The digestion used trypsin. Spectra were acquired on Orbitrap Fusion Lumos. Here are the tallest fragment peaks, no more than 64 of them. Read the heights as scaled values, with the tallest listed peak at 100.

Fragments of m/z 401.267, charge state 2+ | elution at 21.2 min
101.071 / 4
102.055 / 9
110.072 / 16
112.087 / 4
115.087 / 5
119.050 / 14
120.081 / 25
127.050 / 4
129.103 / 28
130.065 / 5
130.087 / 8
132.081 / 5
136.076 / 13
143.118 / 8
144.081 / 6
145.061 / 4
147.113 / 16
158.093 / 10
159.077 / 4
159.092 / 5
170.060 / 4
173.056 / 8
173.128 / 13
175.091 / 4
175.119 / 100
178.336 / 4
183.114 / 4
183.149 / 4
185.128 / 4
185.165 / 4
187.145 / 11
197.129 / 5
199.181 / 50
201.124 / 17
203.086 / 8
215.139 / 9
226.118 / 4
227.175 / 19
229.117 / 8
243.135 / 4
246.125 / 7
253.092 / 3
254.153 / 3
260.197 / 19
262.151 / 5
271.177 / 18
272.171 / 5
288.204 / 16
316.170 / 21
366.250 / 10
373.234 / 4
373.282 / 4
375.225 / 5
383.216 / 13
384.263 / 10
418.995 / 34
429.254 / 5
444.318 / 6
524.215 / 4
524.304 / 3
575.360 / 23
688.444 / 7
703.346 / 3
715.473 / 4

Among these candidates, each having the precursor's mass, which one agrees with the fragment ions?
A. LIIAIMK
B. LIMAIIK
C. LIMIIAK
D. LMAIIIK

B

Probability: 0.99
Fragment assignments: 129.10: y1-H2O+; 130.09: y1-NH3+; 147.11: y1+; 199.18: a2+; 227.18: b2+; 260.20: y2+; 316.17: int(IMA); 373.28: y3+; 429.25: b4+; 444.32: y4+; 575.36: y5+; 688.44: y6+